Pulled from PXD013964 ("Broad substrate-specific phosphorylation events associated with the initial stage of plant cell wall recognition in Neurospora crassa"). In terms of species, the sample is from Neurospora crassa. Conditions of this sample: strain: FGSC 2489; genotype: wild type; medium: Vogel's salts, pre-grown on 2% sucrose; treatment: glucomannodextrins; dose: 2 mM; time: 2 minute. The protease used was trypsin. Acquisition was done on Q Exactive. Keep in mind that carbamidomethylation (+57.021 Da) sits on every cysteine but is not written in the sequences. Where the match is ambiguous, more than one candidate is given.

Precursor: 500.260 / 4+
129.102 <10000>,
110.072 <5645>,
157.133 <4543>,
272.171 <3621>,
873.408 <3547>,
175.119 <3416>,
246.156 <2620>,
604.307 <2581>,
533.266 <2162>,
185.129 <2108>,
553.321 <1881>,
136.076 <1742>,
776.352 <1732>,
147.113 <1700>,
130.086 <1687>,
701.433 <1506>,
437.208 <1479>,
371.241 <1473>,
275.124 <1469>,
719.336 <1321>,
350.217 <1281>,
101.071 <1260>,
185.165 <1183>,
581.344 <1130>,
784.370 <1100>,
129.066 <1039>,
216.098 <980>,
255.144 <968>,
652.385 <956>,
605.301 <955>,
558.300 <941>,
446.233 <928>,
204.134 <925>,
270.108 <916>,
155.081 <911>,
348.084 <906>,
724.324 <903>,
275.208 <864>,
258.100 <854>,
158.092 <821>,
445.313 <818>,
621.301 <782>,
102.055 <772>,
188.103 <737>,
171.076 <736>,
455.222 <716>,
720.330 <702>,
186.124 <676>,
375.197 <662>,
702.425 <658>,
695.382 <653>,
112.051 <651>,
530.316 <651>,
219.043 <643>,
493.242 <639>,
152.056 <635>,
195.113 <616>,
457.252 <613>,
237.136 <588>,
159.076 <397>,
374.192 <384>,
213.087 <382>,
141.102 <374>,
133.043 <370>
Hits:
* LAIVHHPDKNPGDASAEAR (very high)
Modified residues: none; Formula: C85H136N28O28; Monoisotopic mass: 1997.0079 Da; Bonds covered: 10 of 18; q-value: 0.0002; Protein match: DNAJ domain-containing protein (NCU00170, Q7RXN8); Protein positions: 672-690; Organism: Neurospora crassa; Precursor neutral mass: 1997.011 Da; Order not fixed by the main ion series: L1-A2, I3-N10
Fragment matches:
y1: 175.119
y2: 246.156
y3: 375.197
y3(2+): 188.103
y4: 446.233
y5: 533.266
y6: 604.307
y7: 719.336
y8: 776.352
y9: 873.408
y9(2+): 437.208
y17(3+): 605.301
b2: 185.129
y1-NH3: 158.092
y14-NH3(2+): 724.324
a2: 157.133
internal PGD: 270.108
internal IVH: 350.217
internal VHH: 374.192
internal PDKN: 455.222
immonium E: 102.055
immonium H: 110.072